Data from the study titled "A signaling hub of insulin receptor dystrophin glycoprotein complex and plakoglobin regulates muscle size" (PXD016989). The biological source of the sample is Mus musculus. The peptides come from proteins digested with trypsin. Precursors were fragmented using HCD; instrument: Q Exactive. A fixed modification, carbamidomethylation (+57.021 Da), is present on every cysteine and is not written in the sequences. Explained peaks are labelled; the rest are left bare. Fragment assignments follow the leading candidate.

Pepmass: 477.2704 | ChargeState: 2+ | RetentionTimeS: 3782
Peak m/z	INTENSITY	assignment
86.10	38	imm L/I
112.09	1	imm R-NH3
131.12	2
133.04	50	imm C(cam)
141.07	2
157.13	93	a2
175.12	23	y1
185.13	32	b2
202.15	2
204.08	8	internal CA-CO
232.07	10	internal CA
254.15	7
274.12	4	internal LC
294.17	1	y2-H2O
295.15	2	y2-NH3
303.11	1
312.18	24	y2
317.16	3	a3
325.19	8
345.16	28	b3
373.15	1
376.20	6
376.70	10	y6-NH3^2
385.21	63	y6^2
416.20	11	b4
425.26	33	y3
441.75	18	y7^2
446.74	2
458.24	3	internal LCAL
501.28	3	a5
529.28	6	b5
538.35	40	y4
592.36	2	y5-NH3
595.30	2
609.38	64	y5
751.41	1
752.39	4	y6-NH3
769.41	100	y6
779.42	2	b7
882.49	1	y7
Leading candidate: ALCALIHR
Est. probability: 99%
Also possible: n/a
Precursor mass error: -1.5 ppm
Share of listed intensity explained: 95%
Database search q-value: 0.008
Termini: one end was not made by the enzyme